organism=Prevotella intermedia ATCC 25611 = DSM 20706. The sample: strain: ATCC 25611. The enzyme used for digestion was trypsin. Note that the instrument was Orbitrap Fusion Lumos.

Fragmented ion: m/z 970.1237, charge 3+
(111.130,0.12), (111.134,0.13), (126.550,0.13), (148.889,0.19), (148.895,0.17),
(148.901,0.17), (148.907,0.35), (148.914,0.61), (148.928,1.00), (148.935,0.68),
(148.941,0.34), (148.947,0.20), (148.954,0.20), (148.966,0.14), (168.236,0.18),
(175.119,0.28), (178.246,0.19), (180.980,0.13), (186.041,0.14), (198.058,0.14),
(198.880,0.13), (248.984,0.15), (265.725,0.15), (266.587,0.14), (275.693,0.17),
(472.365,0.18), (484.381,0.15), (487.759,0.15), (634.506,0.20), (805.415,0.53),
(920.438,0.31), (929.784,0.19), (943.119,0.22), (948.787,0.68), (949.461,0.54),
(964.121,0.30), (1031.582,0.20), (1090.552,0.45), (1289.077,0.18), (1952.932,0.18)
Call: GAQEAHEAIRPTDM(ox)SAHGIDGTSQEKR, 0.60
Explained peaks: 175.12 [y1] | 805.42 [y7] | 920.44 [y8] | 948.79 [precursor-CH4SO^3] | 964.12 [precursor-H2O^3] | 1090.55 [y10]